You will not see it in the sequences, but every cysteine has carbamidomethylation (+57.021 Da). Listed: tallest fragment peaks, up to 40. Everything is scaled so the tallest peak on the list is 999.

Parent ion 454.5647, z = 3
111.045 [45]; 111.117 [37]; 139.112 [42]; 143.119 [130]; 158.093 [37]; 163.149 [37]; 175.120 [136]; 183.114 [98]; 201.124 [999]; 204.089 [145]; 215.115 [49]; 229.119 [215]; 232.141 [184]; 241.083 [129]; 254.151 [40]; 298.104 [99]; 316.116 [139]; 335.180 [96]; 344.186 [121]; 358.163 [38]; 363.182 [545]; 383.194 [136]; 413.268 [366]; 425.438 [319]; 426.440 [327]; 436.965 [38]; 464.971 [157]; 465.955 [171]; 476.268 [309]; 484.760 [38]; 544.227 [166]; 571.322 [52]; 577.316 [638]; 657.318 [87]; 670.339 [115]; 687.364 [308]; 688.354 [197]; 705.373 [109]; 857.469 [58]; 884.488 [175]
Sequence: DLEEGIQTLMGR, firm
Precursor error: +4.8 ppm
Bond coverage: 9 of 11
Precursor neutral mass: 1360.672 Da
Order not shown by the fragments: D1-L2, E4-G5
Matched peaks: 158.093 [y1-NH3], 175.120 [y1], 201.124 [a2], 215.115 [y2-NH3], 229.119 [b2], 232.141 [y2], 298.104 [internal EEG-H2O], 316.116 [internal EEG], 344.186 [y6-H2O^2], 358.163 [b3], 363.182 [y3], 476.268 [y4], 544.227 [b5], 577.316 [y5], 657.318 [b6], 687.364 [y6-H2O], 688.354 [y6-NH3], 705.373 [y6], 857.469 [y8-H2O]

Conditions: The sample is from Homo sapiens. The enzyme used for digestion was trypsin. Method used for fragmentation: HCD.